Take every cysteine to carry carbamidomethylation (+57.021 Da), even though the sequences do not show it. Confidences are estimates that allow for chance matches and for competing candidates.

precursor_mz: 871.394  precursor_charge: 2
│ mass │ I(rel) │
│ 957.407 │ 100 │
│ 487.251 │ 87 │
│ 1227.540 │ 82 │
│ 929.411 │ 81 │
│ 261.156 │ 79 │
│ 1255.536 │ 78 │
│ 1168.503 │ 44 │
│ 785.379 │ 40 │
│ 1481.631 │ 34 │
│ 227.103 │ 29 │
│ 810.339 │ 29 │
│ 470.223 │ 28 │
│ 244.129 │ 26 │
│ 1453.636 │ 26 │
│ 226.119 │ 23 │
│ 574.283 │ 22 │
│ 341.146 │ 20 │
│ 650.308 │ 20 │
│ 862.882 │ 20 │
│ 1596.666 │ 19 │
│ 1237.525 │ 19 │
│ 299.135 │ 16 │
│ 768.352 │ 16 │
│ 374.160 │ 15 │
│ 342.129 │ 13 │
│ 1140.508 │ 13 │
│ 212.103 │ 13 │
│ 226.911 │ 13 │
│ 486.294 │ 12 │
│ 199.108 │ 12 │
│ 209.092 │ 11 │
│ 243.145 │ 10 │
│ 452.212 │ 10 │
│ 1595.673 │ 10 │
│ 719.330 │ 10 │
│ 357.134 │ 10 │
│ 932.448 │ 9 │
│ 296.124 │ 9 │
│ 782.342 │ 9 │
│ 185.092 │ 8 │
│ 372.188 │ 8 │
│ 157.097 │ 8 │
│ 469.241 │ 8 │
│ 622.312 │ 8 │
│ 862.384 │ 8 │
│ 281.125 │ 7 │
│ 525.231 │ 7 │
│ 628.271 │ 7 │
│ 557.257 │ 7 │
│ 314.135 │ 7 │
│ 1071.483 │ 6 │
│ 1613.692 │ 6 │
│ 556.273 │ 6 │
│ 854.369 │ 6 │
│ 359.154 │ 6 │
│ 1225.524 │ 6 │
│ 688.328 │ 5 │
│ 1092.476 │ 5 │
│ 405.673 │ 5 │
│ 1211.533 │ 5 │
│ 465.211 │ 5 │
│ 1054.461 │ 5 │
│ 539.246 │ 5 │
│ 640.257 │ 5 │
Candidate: CGRYLCFPNSPENK
Probability correct: 40%
Other possibilities: CGRLYCFPNSPENK (prob. 35%)
The order of two neighbouring residues is in doubt.
Measured neutral mass: 1740.773 Da
Interpreted peaks, assuming the first:
157.097	int. SP-28
185.092	int. SP
199.108	int. PE-28
209.092	int. PE-18
212.103	int. PN
227.103	int. PE
243.145	y2-18
244.129	y2-17
261.156	y2
281.125	int. PNS-18
296.124	int. SPE-18
299.135	int. PNS
314.135	int. SPE
341.146	int. PEN
357.134	b3-17
372.188	y3-18
374.160	b3
469.241	y4-18
470.223	y4-17
487.251	y4
525.231	int. PNSPE
556.273	y5-18
557.257	y5-17
574.283	y5
622.312	a5
628.271	b10(2+)
650.308	b5
688.328	y6
768.352	y7-17
782.342	a6
785.379	y7
810.339	b6
862.384	precursor-18(2+)
862.882	precursor-17(2+)
929.411	a7
932.448	y8
957.407	b7
1054.461	b8
1092.476	y9
1140.508	a9
1168.503	b9
1227.540	a10
1237.525	b10-18
1255.536	b10
1453.636	a12
1481.631	b12
1595.673	b13

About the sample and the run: The enzyme used for digestion was trypsin. Tandem mass spectra were obtained on Orbitrap Exploris 480 by means of HCD fragmentation.